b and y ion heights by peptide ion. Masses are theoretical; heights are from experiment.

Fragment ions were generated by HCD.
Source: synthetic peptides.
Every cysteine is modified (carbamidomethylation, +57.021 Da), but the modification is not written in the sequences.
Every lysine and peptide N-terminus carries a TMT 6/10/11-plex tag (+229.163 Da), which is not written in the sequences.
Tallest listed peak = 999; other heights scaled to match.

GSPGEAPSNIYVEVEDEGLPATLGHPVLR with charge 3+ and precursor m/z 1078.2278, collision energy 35
1060.626 -> I=999 (y(10))
728.378 -> I=809 (b(6))
1026.505 -> I=440 (b(9))
657.341 -> I=350 (b(5))
1139.589 -> I=350 (b(10))
484.324 -> I=270 (y(4))
1230.732 -> I=230 (y(12))
1302.653 -> I=210 (b(11))
678.405 -> I=170 (y(6))
1359.774 -> I=160 (y(13))
1474.801 -> I=150 (y(14))
1603.844 -> I=130 (y(15))
374.224 -> I=110 (b(2))
1401.721 -> I=110 (b(12))
175.119 -> I=90 (y(1))
530.817 -> I=90 (y(10)^2)
892.536 -> I=90 (y(8))
912.462 -> I=90 (b(8))
791.489 -> I=80 (y(7))
1530.764 -> I=80 (b(13))
1702.912 -> I=80 (y(16))
1831.955 -> I=80 (y(17))
621.383 -> I=60 (y(5))
963.573 -> I=60 (y(9))
1173.710 -> I=50 (y(11))
528.298 -> I=30 (b(4))
287.192 -> I=20 (b(1))
288.203 -> I=20 (y(2))
446.772 -> I=20 (y(8)^2)
825.430 -> I=20 (b(7))
1629.832 -> I=20 (b(14))
1931.023 -> I=20 (y(18))

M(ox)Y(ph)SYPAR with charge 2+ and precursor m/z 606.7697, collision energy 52
175.119 -> I=999 (y(1))
343.209 -> I=380 (y(3))
506.272 -> I=120 (y(4))
246.156 -> I=80 (y(2))
377.206 -> I=60 (b(1))
593.304 -> I=60 (y(5))
836.334 -> I=40 (y(6))
707.267 -> I=10 (b(3))

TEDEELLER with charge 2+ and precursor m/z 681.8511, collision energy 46
175.119 -> I=999 (y(1))
575.287 -> I=859 (b(3))
833.373 -> I=629 (b(5))
704.330 -> I=599 (b(4))
530.330 -> I=190 (y(4))
460.260 -> I=180 (b(2))
788.415 -> I=180 (y(6))
331.218 -> I=170 (b(1))
304.162 -> I=120 (y(2))
659.372 -> I=100 (y(5))
417.246 -> I=90 (y(3))
946.457 -> I=70 (b(6))
903.442 -> I=50 (y(7))
1032.484 -> I=30 (y(8))

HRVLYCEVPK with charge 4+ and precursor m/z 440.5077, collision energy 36
473.328 -> I=999 (y(2))
594.313 -> I=400 (b(7)^2)
376.276 -> I=310 (y(1))
529.792 -> I=310 (b(6)^2)
449.777 -> I=270 (b(5)^2)
237.168 -> I=260 (y(2)^2)
368.245 -> I=130 (b(4)^2)
262.169 -> I=40 (b(2)^2)
311.703 -> I=20 (b(3)^2)
367.229 -> I=20 (b(1))
735.483 -> I=20 (b(4))
898.546 -> I=20 (b(5))
1187.619 -> I=10 (b(7))

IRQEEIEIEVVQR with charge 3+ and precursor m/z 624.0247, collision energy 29
685.380 -> I=999 (b(9)^2)
564.317 -> I=749 (b(7)^2)
734.914 -> I=749 (b(10)^2)
443.253 -> I=250 (b(5)^2)
501.314 -> I=250 (y(4))
620.859 -> I=250 (b(8)^2)
630.357 -> I=250 (y(5))
743.441 -> I=250 (y(6))
784.448 -> I=250 (b(11)^2)
848.478 -> I=250 (b(12)^2)
872.484 -> I=250 (y(7))

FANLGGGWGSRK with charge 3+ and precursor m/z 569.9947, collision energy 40
562.319 -> I=999 (b(3))
846.467 -> I=619 (b(7))
376.276 -> I=569 (y(1))
1033.574 -> I=549 (y(8))
666.373 -> I=529 (y(11)^2)
377.239 -> I=500 (b(1))
448.276 -> I=400 (b(2))
789.446 -> I=270 (b(6))
630.854 -> I=250 (y(10)^2)
675.403 -> I=230 (b(4))
732.424 -> I=230 (b(5))
517.291 -> I=220 (y(8)^2)
573.833 -> I=160 (y(9)^2)
1146.658 -> I=150 (y(9))
1176.600 -> I=140 (b(10))
976.553 -> I=110 (y(7))
1260.701 -> I=110 (y(10))
1331.738 -> I=90 (y(11))
1032.546 -> I=70 (b(8))
1089.568 -> I=70 (b(9))
338.719 -> I=60 (y(4)^2)
488.780 -> I=60 (y(7)^2)
919.531 -> I=60 (y(6))
431.758 -> I=50 (y(5)^2)
460.269 -> I=40 (y(6)^2)
310.208 -> I=30 (y(3)^2)
266.692 -> I=20 (y(2)^2)
619.409 -> I=20 (y(3))
862.510 -> I=20 (y(5))
532.377 -> I=10 (y(2))

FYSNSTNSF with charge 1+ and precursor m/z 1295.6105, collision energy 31
377.239 -> I=999 (b(1))
540.302 -> I=859 (b(2))
741.377 -> I=819 (b(4))
828.409 -> I=769 (b(5))
1043.500 -> I=709 (b(7))
627.334 -> I=599 (b(3))
929.457 -> I=480 (b(6))
1130.532 -> I=310 (b(8))

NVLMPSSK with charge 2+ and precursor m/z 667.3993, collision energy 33
647.393 -> I=999 (y(4))
556.366 -> I=579 (b(3))
687.406 -> I=579 (b(4))
443.282 -> I=410 (b(2))
344.213 -> I=320 (b(1))
778.433 -> I=290 (y(5))
891.517 -> I=200 (y(6))
376.276 -> I=160 (y(1))
463.308 -> I=80 (y(2))
990.586 -> I=60 (y(7))
550.340 -> I=40 (y(3))
958.523 -> I=20 (b(7))
324.200 -> I=10 (y(4)^2)
871.491 -> I=10 (b(6))

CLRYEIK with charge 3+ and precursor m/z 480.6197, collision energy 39
376.276 -> I=999 (y(1))
489.360 -> I=703 (y(2))
390.201 -> I=426 (b(1))
476.250 -> I=426 (b(5)^2)
330.197 -> I=259 (b(3)^2)
618.402 -> I=240 (y(3))
503.285 -> I=222 (b(2))
781.466 -> I=204 (y(4))
525.829 -> I=111 (y(6)^2)
532.792 -> I=74 (b(6)^2)
469.287 -> I=37 (y(5)^2)
951.492 -> I=37 (b(5))
411.728 -> I=19 (b(4)^2)

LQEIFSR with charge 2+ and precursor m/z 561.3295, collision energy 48
600.355 -> I=999 (b(3))
471.313 -> I=829 (b(2))
175.119 -> I=689 (y(1))
343.254 -> I=619 (b(1))
522.303 -> I=190 (y(4))
262.151 -> I=150 (y(2))
713.440 -> I=110 (b(4))
409.219 -> I=100 (y(3))
779.405 -> I=60 (y(6))
651.346 -> I=40 (y(5))
860.508 -> I=20 (b(5))

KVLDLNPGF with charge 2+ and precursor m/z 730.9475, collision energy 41
457.807 -> I=999 (b(4)^2)
914.608 -> I=380 (b(4))
571.371 -> I=230 (b(6)^2)
320.160 -> I=210 (y(3))
587.428 -> I=180 (b(1))
1141.734 -> I=140 (b(6))
514.349 -> I=90 (b(5)^2)
686.497 -> I=90 (b(2))
799.581 -> I=60 (b(3))
1027.692 -> I=50 (b(5))
223.108 -> I=40 (y(2))
166.086 -> I=20 (y(1))
619.897 -> I=10 (b(7)^2)
648.408 -> I=10 (b(8)^2)

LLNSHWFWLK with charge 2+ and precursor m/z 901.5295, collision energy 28
376.276 -> I=999 (y(1))
822.508 -> I=529 (y(4))
794.472 -> I=519 (b(5))
489.360 -> I=470 (y(2))
980.552 -> I=400 (b(6))
1008.587 -> I=400 (y(5))
343.254 -> I=390 (b(1))
675.439 -> I=360 (y(3))
1127.620 -> I=350 (b(7))
456.338 -> I=310 (b(2))
1426.783 -> I=310 (b(9))
570.381 -> I=250 (b(3))
1232.678 -> I=220 (y(7))
1346.721 -> I=200 (y(8))
730.406 -> I=180 (y(9)^2)
657.413 -> I=170 (b(4))
713.895 -> I=170 (b(9)^2)
1313.699 -> I=170 (b(8))
1459.805 -> I=130 (y(9))